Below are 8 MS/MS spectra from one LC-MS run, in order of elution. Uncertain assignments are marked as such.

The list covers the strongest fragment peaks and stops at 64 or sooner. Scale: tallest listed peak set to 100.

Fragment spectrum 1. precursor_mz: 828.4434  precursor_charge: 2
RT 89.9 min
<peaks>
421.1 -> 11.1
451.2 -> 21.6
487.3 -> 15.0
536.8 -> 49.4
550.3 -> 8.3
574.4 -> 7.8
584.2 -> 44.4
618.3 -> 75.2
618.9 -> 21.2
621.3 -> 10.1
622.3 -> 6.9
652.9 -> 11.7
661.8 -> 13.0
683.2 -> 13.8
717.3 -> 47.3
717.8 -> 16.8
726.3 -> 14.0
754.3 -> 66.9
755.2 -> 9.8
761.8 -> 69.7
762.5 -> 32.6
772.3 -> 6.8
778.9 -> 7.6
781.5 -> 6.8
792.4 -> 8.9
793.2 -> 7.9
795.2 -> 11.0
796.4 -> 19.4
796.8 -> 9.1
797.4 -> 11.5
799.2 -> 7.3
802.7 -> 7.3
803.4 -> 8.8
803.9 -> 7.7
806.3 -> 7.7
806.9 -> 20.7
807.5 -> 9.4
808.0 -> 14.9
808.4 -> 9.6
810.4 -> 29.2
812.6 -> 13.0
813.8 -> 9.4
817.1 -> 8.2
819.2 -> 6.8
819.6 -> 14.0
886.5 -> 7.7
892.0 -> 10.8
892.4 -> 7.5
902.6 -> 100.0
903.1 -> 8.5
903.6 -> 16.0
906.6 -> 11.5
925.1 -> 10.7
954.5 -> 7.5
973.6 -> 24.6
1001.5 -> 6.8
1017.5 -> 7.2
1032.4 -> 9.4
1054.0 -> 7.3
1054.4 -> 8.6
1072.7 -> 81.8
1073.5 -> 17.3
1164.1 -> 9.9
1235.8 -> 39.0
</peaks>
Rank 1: [TMTpro]-LGVQTVAVYSEAD 99%
Mods: a TMTpro tag on the N-terminus | Explained intensity: 37% | Bond coverage: 7 of 12 | Residues the ladder does not order: L1-V3, S10-D13
Fragment annotation: 421.1 y(4), 584.2 y(5) +Y, 683.2 y(6) +V, 754.3 y(7) +A, 954.5 y(9) +TV, 574.4 b(3) +[TMTpro]-LGV, 803.4 b(5) +QT, 902.6 b(6) +V, 973.6 b(7) +A, 1072.7 b(8) +V, 1235.8 b(9) +Y, 819.6 prec-H2O++, 755.2 y(7) isotope, 1073.5 b(8) isotope

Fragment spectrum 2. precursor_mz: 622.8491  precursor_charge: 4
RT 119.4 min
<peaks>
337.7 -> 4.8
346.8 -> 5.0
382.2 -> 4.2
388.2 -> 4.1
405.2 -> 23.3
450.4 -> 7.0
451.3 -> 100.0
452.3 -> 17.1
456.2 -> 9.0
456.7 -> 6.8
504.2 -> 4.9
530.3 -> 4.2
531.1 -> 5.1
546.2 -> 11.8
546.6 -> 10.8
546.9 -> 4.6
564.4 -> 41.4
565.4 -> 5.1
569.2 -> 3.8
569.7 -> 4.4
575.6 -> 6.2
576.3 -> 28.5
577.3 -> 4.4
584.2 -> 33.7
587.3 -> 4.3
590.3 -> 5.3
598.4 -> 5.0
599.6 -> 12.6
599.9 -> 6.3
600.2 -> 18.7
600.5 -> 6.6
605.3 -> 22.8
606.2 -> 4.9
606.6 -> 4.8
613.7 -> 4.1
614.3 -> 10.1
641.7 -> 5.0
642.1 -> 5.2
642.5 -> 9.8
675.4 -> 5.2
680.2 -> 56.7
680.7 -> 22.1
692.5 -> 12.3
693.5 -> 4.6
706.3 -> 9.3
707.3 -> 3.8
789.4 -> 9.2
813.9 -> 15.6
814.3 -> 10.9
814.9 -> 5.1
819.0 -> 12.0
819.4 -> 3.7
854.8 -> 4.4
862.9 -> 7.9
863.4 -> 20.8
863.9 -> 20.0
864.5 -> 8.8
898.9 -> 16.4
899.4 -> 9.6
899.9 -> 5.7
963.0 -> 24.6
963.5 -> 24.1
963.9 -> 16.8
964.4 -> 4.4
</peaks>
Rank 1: SDK[TMTpro]YIEELESQVAQLK[TMTpro] 99%
Mods: a TMTpro tag on K3 and a TMTpro tag on K16 | Explained intensity: 36% | Bond coverage: 8 of 15 | Residues the ladder does not order: S1-I5, E6-L8, S10-Q11
Fragment annotation: 451.3 y(1) +K[TMTpro], 564.4 y(2) +L, 692.5 y(3) +Q, 789.4 y(11)++, 456.2 b(5)++, 642.1 b(8)++ +EEL, 706.3 b(9)++ +E, 813.9 b(11)++ +SQ, 863.4 b(12)++ +V, 898.9 b(13)++ +A, 963.0 b(14)++ +Q, 452.3 y(1) isotope, 565.4 y(2) isotope, 693.5 y(3) isotope

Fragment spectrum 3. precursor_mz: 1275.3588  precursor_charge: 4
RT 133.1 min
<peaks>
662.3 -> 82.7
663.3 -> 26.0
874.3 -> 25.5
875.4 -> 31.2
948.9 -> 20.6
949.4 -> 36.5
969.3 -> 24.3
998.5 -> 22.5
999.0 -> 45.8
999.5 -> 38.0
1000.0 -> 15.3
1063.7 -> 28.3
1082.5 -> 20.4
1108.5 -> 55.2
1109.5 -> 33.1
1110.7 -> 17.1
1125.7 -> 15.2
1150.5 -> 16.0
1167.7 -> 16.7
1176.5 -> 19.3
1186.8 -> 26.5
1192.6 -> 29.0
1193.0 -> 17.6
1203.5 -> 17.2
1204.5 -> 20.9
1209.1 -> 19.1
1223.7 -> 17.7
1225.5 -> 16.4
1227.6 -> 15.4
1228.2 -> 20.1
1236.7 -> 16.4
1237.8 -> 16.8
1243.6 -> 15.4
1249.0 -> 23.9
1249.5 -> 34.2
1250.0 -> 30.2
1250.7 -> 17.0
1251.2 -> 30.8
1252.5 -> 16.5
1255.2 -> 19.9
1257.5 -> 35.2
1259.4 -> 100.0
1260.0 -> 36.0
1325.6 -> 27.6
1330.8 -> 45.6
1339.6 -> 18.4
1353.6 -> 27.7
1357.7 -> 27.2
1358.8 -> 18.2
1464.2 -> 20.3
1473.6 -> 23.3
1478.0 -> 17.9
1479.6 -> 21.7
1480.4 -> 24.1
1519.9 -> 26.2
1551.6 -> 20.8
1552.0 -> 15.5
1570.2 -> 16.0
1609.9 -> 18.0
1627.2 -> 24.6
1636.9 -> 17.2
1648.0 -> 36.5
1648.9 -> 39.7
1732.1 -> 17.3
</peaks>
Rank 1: [TMTpro]-FAESTEISELSHNFVM[Oxidation]VNLEDEEEPK[TMTpro]DEDFSPDGGYIPR isolated at M+2 85%
Mods: a TMTpro tag on the N-terminus, oxidation on M16 and a TMTpro tag on K26 | Explained intensity: 29% | Bond coverage: 12 of 38 | Residues the ladder does not order: F1-E6, S8-N13, M16-E20, E24-E28, F30-S31, P32-D33, G34-R39
Fragment annotation: 662.3 y(6), 874.3 y(8) +PD, 1108.5 y(10) +FS, 1223.7 y(11) +D, 1063.7 y(16)++, 1192.6 y(18)++ +EE, 1250.0 y(19)++ +D, 1551.6 y(24)++, 969.3 b(6), 1082.5 b(7) +I, 875.4 b(13)++, 949.4 b(14)++ +F, 998.5 b(15)++ +V, 663.3 y(6) isotope, 1109.5 y(10) isotope

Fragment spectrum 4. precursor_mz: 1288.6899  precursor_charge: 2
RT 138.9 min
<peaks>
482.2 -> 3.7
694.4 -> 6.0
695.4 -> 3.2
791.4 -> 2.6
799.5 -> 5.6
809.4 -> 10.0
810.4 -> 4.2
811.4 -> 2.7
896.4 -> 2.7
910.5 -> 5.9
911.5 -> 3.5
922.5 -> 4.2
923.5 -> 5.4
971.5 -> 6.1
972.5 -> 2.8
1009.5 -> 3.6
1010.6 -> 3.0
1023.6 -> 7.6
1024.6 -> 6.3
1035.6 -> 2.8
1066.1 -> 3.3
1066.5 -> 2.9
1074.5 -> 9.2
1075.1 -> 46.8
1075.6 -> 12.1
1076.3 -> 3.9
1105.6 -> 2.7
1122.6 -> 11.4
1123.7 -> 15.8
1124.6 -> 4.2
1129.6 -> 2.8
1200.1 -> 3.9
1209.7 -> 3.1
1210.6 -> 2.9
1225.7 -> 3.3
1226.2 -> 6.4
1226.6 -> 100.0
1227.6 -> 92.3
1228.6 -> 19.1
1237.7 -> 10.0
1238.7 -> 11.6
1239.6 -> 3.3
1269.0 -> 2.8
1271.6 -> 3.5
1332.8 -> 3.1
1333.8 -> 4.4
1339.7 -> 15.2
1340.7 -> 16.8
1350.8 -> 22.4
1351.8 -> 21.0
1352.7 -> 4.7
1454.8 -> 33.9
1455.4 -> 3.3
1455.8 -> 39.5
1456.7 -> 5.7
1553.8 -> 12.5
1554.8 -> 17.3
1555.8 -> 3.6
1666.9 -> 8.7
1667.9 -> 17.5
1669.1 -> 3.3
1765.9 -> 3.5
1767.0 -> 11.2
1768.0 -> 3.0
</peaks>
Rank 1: SDLIPEGVVLVDIPGTGDFNSK[TMTpro] 90%
Mods: a TMTpro tag on K22 | Explained intensity: 61% | Bond coverage: 10 of 21 | Residues the ladder does not order: S1-I4, P5-V8, G15-T16, G17-D18, F19-K22
Fragment annotation: 799.5 y(4), 971.5 y(6) +GD, 1129.6 y(8) +GT, 1226.6 y(9) +P, 1339.7 y(10) +I, 1454.8 y(11) +D, 1553.8 y(12) +V, 1666.9 y(13) +L, 1765.9 y(14) +V, 1075.1 y(18)++, 910.5 b(9), 1023.6 b(10) +L, 1122.6 b(11) +V, 1237.7 b(12) +D, 1350.8 b(13) +I, 896.4 y(5)-H2O, 694.4 b(7)-H2O, 1105.6 b(11)-NH3, 1332.8 b(13)-H2O, 1333.8 b(13)-NH3, 911.5 b(9) isotope, 972.5 y(6) isotope, 1024.6 b(10) isotope, 1227.6 y(9) isotope, 1351.8 b(13) isotope

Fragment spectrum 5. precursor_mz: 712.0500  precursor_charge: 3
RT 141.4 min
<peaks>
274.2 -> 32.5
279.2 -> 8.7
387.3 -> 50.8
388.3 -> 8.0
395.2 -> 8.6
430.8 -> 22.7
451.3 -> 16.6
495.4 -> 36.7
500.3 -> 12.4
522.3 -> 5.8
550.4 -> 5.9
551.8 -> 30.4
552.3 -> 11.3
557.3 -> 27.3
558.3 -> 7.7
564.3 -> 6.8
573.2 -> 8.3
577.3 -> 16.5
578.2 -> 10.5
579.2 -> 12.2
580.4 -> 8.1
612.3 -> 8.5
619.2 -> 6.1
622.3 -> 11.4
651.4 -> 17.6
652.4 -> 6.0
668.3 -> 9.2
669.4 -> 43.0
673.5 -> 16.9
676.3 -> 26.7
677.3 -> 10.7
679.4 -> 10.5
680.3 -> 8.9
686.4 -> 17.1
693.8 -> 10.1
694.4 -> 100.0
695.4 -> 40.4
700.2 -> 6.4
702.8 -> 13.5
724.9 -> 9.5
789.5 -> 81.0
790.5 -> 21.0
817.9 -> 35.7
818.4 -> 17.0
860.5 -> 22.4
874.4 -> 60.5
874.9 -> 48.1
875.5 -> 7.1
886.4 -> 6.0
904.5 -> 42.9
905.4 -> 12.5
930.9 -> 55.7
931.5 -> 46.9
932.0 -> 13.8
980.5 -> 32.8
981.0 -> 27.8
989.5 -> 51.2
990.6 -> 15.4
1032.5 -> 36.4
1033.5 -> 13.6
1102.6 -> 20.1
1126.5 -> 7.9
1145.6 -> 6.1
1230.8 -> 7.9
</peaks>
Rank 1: [TMTpro]-EELIAELQDCEGLIVR 99%
Mods: a TMTpro tag on the N-terminus | Explained intensity: 56% | Bond coverage: 11 of 15 | Residues the ladder does not order: E1-L3, I4-A5, D9-C10
Fragment annotation: 274.2 y(2) +VR, 387.3 y(3) +I, 500.3 y(4) +L, 557.3 y(5) +G, 279.2 y(5)++, 686.4 y(6) +E, 904.5 y(8) +DC, 1032.5 y(9) +Q, 1145.6 y(10) +L, 573.2 y(10)++, 676.3 b(3) +[TMTpro]-EEL, 860.5 b(5) +IA, 989.5 b(6) +E, 1102.6 b(7) +L, 1230.8 b(8) +Q, 724.9 b(10)++ +DC, 817.9 b(12)++ +EG, 874.4 b(13)++ +L, 930.9 b(14)++ +I, 980.5 b(15)++ +V, 669.4 y(6)-NH3, 886.4 y(8)-H2O, 564.3 y(10)-H2O++, 395.2 y(7)++ or b(4)++, 673.5 y(12)++ or b(9)++, 789.5 y(7) or b(4), 388.3 y(3) isotope, 558.3 y(5) isotope, 677.3 b(3) isotope, 905.4 y(8) isotope, 990.6 b(6) isotope, 1033.5 y(9) isotope

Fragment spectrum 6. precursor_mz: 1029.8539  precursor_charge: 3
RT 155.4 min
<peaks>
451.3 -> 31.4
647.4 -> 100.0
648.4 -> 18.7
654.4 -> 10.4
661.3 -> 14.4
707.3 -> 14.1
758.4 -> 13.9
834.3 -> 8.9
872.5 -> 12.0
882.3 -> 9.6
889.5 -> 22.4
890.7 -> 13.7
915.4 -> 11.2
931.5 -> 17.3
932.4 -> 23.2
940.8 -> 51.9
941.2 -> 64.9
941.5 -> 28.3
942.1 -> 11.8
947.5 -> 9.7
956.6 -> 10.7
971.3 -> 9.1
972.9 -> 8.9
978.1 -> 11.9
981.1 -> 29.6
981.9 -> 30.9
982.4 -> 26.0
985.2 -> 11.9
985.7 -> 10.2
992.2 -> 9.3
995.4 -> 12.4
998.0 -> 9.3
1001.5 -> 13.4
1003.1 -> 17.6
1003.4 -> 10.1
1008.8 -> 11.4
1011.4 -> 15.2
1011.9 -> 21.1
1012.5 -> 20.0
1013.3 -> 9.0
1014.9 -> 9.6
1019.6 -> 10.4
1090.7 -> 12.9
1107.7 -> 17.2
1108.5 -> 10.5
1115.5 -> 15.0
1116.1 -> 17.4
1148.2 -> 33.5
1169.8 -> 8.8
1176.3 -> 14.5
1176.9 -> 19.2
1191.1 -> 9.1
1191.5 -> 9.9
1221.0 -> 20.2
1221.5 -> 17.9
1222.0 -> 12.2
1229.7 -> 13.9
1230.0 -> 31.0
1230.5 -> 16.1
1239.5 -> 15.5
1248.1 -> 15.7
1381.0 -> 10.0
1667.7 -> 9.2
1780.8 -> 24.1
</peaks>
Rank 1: DTTFLESDC[Carbamidomethyl]DEQLLITVAFNQPVK[TMTpro] 90%
Mods: carbamidomethylation on C9 and a TMTpro tag on K24 | Explained intensity: 38% | Bond coverage: 8 of 23 | Residues the ladder does not order: D1-E6, S7-L14, A18-F19, N20-Q21, P22-V23
Fragment annotation: 451.3 y(1) +K[TMTpro], 647.4 y(3) +PV, 889.5 y(5) +NQ, 1107.7 y(7) +AF, 654.4 y(9)++ +TV, 1191.5 y(18)++, 707.3 b(6), 1667.7 b(14), 834.3 b(14)++, 1780.8 b(15) +I, 941.2 b(16)++ +T, 1221.0 b(21)++, 872.5 y(5)-NH3, 932.4 b(16)-H2O++, 981.9 b(17)-H2O++, 648.4 y(3) isotope, 890.7 y(5) isotope, 1108.5 y(7) isotope

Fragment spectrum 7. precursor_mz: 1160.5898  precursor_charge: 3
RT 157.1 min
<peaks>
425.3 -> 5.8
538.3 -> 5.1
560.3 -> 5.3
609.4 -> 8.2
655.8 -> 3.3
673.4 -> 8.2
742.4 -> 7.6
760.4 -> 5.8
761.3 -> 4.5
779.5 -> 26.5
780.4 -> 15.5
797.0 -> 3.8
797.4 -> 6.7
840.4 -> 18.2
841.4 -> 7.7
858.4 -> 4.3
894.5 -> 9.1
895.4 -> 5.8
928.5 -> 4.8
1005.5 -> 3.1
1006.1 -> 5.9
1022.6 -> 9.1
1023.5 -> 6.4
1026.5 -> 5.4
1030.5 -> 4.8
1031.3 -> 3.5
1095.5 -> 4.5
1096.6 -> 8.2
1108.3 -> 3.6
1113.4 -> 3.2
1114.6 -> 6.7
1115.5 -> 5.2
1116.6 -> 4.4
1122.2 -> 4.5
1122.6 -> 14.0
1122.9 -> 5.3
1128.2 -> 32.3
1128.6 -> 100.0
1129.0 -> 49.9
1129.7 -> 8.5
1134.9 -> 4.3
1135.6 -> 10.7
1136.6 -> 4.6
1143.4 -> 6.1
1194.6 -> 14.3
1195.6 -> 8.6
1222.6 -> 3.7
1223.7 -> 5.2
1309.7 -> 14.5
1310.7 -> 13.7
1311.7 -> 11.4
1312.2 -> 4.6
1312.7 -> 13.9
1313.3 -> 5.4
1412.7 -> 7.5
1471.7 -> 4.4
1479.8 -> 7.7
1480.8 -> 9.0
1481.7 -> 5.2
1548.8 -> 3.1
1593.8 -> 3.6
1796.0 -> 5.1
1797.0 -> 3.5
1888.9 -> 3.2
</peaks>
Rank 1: [TMTpro]-EGS[Phospho]LSPASVGSDTLSDLGISSLQDGLALHIR 80%; or [TMTpro]-EGSLS[Phospho]PASVGSDTLSDLGISSLQDGLALHIR 15%
The doubt is over which residue is modified.
Fragment annotation (top candidate): 425.3 y(3) +HIR, 538.3 y(4) +L, 609.4 y(5) +A, 779.5 y(7) +GL, 894.5 y(8) +D, 1022.6 y(9) +Q, 1135.6 y(10) +L, 1222.6 y(11) +S, 1309.7 y(12) +S, 1479.8 y(14) +GI, 797.4 y(15)++ +L, 1312.2 y(26)++, 858.4 b(5), 1026.5 b(7) +PA, 1113.4 b(8) +S, 1471.7 b(12), 560.3 b(3)-H3PO4, 673.4 b(4)-H3PO4, 760.4 b(5)-H3PO4, 840.4 b(5)-H2O, 928.5 b(7)-H3PO4, 1095.5 b(8)-H2O, 1114.6 b(9)-H3PO4, 1194.6 b(9)-H2O, 1128.2 prec-H3PO4+++, 780.4 y(7) isotope, 841.4 b(5)-H2O isotope, 1023.5 y(9) isotope, 1115.5 b(9)-H3PO4 isotope, 1136.6 y(10) isotope, 1195.6 b(9)-H2O isotope, 1310.7 y(12) isotope

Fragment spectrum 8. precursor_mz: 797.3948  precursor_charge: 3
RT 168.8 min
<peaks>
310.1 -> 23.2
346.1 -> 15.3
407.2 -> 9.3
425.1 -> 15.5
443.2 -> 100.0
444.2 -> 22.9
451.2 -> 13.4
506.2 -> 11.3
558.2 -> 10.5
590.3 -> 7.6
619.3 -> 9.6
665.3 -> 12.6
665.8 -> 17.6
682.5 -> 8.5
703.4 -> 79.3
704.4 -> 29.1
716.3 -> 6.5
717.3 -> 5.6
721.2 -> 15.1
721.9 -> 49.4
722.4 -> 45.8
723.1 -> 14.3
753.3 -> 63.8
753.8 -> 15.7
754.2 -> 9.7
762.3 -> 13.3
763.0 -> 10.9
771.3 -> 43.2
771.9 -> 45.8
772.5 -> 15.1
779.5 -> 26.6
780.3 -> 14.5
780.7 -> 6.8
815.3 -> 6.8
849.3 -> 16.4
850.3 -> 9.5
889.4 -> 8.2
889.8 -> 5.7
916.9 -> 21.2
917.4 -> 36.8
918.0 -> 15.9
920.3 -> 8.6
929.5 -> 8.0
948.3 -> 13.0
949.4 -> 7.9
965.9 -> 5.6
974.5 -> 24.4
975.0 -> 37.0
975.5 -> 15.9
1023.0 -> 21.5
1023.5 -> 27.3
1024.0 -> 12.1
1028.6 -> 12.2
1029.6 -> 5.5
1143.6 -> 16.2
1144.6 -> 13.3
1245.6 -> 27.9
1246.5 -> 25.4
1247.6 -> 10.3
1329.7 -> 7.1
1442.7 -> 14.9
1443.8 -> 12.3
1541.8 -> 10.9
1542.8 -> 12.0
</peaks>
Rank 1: [TMTpro]-GLDIPEVDWIVQYDPPDD 99%
Mods: a TMTpro tag on the N-terminus | Explained intensity: 53% | Bond coverage: 12 of 17 | Residues the ladder does not order: G1-D3, P5-E6, P16-D18
Fragment annotation: 346.1 y(3) +PDD, 443.2 y(4) +P, 558.2 y(5) +D, 721.2 y(6) +Y, 849.3 y(7) +Q, 948.3 y(8) +V, 590.3 b(3) +[TMTpro]-GLD, 703.4 b(4) +I, 929.5 b(6) +PE, 1028.6 b(7) +V, 1143.6 b(8) +D, 1329.7 b(9) +W, 665.8 b(9)++, 1442.7 b(10) +I, 721.9 b(10)++, 1541.8 b(11) +V, 771.3 b(11)++, 917.4 b(13)++ +QY, 975.0 b(14)++ +D, 1023.5 b(15)++ +P, 425.1 y(4)-H2O, 444.2 y(4) isotope, 704.4 b(4) isotope, 850.3 y(7) isotope, 949.4 y(8) isotope, 1029.6 b(7) isotope, 1144.6 b(8) isotope, 1443.8 b(10) isotope, 1542.8 b(11) isotope

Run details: The sample was prepared from Homo sapiens. Chemical proteomic (activity-based protein profiling) study of bicyclopyrrolidine acrylamide stereoprobes to find proteins they engage stereoselectively in human cancer cells, leading to a TRMT112 ligand that acts only in the METTL5 complex. These runs are fractions of one TMT multiplex from protein-directed ABPP in Ramos cells pretreated with non-alkyne competitors or DMSO and then with stereomatched alkyne probes. Proteins were subjected to digestion with trypsin. Peptides were fragmented with CID. Fragment tolerance: 0.5 m/z.